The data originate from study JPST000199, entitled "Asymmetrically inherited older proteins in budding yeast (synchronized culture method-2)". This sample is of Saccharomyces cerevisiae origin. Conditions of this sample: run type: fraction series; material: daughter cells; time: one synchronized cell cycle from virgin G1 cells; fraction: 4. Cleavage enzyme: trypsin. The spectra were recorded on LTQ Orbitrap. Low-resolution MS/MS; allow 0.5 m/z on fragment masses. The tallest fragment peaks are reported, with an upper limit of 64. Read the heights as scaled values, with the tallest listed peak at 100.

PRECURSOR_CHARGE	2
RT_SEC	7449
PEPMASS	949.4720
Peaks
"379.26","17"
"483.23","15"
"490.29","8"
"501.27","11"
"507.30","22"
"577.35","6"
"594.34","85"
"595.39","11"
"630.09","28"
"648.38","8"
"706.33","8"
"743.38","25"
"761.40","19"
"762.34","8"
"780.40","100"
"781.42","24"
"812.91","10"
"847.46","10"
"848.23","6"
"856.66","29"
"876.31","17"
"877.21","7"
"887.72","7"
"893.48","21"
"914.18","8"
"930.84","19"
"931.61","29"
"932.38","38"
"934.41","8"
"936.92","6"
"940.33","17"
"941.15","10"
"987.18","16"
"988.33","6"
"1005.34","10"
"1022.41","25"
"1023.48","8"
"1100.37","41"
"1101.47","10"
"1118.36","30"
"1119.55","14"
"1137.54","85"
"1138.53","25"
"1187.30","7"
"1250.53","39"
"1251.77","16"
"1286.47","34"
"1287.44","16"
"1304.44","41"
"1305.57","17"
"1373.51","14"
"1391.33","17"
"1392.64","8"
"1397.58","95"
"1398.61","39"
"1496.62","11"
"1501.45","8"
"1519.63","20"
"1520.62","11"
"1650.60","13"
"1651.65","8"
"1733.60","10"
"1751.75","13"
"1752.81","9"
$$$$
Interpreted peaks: y3 379.26, b5-H2O 483.23, y4-NH3 490.29, b5 501.27, y4 507.30, y5-NH3 577.35, y5 594.34, y5 M+1 595.39, b6-H2O 630.09, b6 648.38, b7-H2O 743.38, b7 761.40, y6 780.40, y6 M+1 781.42, y13²⁺ 812.91, y14-H2O²⁺ 847.46, y14²⁺ 856.66, b8 or y7-NH3 876.31, y7 893.48, precursor-H2O²⁺ 940.33, b9 1005.34, y8 1022.41, y8 M+1 1023.48, b10-H2O 1100.37, b10 1118.36, b10 M+1 1119.55, y9 1137.54, y9 M+1 1138.53, y10 1250.53, b11-H2O 1286.47, b11-H2O M+1 1287.44, b11 1304.44, b11 M+1 1305.57, b12-H2O 1373.51, y11 1397.58, y11 M+1 1398.61, y12 1496.62, b13-H2O 1501.45, b13 1519.63, b13 M+1 1520.62, b14 1650.60, b14 M+1 1651.65, b15-H2O 1733.60, b15 1751.75, b15 M+1 1752.81
Match: SVSQVFIDEIWSQMTK
Confidence in the match: secure, 99%
Alternatives: none close
Mods: none
Molecular formula: C85H132N20O27S
Intensity explained: 83%
Cleavages seen: 14 of 15
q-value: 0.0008
Precursor neutral mass: 1896.929 Da
Residues the ladder does not order: S1-V2